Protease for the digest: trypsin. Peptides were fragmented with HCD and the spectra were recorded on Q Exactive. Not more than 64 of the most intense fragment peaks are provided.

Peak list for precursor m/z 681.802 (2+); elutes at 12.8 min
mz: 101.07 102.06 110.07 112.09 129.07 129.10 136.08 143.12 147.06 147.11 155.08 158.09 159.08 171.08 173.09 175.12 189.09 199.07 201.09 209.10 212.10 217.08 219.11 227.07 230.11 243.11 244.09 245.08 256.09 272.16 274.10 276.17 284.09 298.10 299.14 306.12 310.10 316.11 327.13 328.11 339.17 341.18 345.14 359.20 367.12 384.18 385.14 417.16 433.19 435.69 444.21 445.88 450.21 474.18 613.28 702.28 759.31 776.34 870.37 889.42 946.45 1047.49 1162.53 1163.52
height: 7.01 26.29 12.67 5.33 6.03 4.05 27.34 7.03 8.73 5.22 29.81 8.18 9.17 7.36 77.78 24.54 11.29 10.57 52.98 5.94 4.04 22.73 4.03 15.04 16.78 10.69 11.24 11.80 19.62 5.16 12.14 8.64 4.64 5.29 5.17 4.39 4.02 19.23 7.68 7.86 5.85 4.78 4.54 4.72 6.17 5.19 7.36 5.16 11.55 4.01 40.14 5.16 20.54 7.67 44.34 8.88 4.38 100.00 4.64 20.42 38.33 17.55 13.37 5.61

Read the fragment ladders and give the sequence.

Since the precursor at m/z 681.802 has charge 2+, its neutral mass is 1361.589 Da.

y series, C-terminal end first, starting from the mass of water plus a proton (19.018):
y1 175.12: +156.10 = R
y2 276.17: +101.05 = T
y ion 450.21: +174.04 = a gap, not read here
y ion 613.28: +163.07 = Y
y ion 776.34: +163.06 = Y
y ion 889.42: +113.08 = L/I
y ion 946.45: +57.03 = G
y ion 1047.49: +101.04 = T
From the last y ion up to MH+: 315.11 = perhaps E + W (order unknown)

b series read N-terminus first; origin at a proton (1.007):
b2 201.09: +200.08 = perhaps A + E (order unknown)
b3 316.11: +115.02 = D
b4 417.16: +101.05 = T
b5 474.18: +57.02 = G

Result: {200.08}DTGLYY{174.04}TR, incomplete where a mass is shown. Read L as L or I.

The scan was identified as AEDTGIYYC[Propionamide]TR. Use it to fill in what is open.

The gap of 200.08 is AE, calculated 200.080.
The gap of 174.04 is C[Propionamide], calculated 174.046.
The peptide's calculated mass is 1361.592 Da.

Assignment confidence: good
Fragment ions: [(175.12, "y1+"), (276.17, "y2+"), (450.21, "y3+"), (613.28, "y4+"), (776.34, "y5+"), (889.42, "y6+"), (946.45, "y7+"), (1047.49, "y8+"), (201.09, "b2+"), (316.11, "b3+"), (417.16, "b4+"), (474.18, "b5+"), (158.09, "y1-NH3+"), (433.19, "y3-NH3+"), (759.31, "y5-NH3+"), (298.10, "b3-H2O+"), (173.09, "a2+"), (159.08, "int. TG"), (189.09, "int. DT-CO"), (199.07, "int. DT-H2O"), (217.08, "int. DT"), (227.07, "int. ED-H2O"), (245.08, "int. ED"), (256.09, "int. DTG-H2O"), (272.16, "int. TGI"), (274.10, "int. DTG"), (299.14, "int. YY-CO"), (327.13, "int. YY"), (102.06, "Imm-E"), (112.09, "Imm-R-NH3"), (136.08, "Imm-Y")]